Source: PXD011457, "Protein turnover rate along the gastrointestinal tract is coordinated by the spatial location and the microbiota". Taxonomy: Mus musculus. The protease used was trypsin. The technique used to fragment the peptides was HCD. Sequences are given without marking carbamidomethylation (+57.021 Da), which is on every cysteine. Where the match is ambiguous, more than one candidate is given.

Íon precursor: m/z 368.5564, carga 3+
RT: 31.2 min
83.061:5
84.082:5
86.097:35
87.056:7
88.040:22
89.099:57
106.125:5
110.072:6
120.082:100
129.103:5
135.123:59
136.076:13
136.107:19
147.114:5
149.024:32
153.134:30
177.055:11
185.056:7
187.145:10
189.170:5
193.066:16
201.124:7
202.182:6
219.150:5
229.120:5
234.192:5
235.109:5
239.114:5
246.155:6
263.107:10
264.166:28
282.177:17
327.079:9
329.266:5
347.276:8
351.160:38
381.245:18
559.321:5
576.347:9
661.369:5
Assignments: y1 at 153.13; y2 at 282.18; y3 at 381.25; b2 at 234.19; b3 at 347.28; b5 at 576.35; y1-H2O at 135.12; y1-NH3 at 136.11; y2-H2O at 264.17; b3-H2O at 329.27; b5-NH3 at 559.32; int VE-CO at 201.12; int VE at 229.12; L/I immonium at 86.10; N immonium at 87.06; D immonium at 88.04; F immonium at 120.08
Plausible peptides: {"K(+6)VINDFVEK(+6)": "99%"}
Elemental formula: C38[13C]12H82N12O15
Monoisotopic mass: 1102.6425 Da
Error: +4.4 ppm
Explained intensity: 58%
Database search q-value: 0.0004
Order not shown by the fragments: K1-V2, N4-D5